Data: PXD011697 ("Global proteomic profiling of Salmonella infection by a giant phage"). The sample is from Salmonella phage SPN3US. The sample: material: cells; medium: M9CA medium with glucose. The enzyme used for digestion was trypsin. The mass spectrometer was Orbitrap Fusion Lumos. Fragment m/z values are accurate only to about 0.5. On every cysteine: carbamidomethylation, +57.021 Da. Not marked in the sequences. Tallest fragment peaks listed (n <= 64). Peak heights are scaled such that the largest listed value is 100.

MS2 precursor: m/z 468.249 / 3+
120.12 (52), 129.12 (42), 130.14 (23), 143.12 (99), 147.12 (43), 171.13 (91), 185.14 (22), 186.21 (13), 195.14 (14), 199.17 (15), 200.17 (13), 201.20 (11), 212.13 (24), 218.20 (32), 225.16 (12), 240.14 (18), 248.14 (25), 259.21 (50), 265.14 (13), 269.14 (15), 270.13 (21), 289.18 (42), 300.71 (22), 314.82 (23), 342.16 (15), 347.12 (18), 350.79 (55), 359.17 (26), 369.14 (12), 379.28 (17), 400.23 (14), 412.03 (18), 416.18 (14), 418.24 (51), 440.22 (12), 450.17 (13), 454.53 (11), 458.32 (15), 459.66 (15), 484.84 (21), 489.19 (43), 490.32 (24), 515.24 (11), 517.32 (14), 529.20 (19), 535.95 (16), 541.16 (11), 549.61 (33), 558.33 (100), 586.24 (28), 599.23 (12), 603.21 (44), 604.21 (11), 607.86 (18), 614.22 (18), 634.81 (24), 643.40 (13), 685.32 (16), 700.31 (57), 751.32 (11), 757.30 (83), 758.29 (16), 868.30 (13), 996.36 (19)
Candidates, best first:
1) VAVFTQGPNAEAAK	0.99
Mods: none; Molecular formula: C62H99N17O20; Intensity explained: 49%; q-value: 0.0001; Observed mass: 1401.725 Da
Annotated peaks: y(1) 147.12, y(2) 218.20, y(3) 289.18, y(4) 418.24, y(5) 489.19, y(6) 603.21, y(7) 700.31, y(7)^2 350.79, y(8) 757.30, y(8)^2 379.28, b(2) 171.13, b(3) 270.13, y(1)-H2O 129.12, y(6)-NH3 586.24, b(7)-H2O 685.32, a(2) 143.12, immonium F 120.12, y(6)+i 604.21, y(8)+i 758.29